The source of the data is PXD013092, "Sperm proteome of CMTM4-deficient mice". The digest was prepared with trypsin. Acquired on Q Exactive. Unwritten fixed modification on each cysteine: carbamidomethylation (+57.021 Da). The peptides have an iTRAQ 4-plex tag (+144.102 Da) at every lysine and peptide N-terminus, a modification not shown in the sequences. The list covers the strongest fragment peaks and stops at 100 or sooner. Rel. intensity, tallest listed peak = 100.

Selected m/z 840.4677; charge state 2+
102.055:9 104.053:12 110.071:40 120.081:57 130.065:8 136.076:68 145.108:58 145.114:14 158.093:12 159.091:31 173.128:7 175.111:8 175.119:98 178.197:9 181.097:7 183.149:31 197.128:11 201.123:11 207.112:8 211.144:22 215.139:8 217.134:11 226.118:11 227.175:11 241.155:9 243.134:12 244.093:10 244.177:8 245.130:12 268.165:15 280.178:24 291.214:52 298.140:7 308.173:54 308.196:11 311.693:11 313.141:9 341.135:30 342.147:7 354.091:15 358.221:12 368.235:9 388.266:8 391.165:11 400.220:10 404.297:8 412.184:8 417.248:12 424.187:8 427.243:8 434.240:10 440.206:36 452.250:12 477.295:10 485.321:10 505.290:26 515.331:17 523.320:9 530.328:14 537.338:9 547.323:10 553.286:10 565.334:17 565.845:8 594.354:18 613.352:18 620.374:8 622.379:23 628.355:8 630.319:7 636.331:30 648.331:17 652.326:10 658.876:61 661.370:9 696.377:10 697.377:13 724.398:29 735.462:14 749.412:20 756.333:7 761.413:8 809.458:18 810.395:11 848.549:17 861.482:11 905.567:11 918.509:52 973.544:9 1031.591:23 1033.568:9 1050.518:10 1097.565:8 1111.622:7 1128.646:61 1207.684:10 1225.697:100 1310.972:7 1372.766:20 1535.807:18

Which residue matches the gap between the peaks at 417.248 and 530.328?
The interval measures 113.080 and matches leucine or isoleucine (L/I), residue mass 113.084.

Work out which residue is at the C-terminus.
Arginine [R].

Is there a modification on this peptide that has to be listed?
No, none.

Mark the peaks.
{"imm. E": 102.055, "imm. M": 104.053, "imm. F": 120.081, "imm. Y": 136.076, "cleaved tag": 145.108, "y1-NH3": 158.093, "y1": 175.119, "int. PLG": 268.165, "a1": 280.178, "b1": 308.173, "int. PPL": 308.196, "y3-NH3": 400.220, "y3": 417.248, "a2": 427.243, "int. PPLGS": 452.250, "y4": 530.328, "int. PPLGSI": 565.334, "y11++": 613.352, "y5": 661.370, "y7": 861.482, "y8": 918.509, "y9": 1031.591, "y10-NH3": 1111.622, "y10": 1128.646, "y11-H2O": 1207.684, "y11": 1225.697, "y12": 1372.766}

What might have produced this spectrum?
YFPPLGSIMILER, 99%

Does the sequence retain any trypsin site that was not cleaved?
None present.

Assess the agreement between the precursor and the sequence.
The calculated m/z comes out at 840.4692, for an error of -1.8 ppm.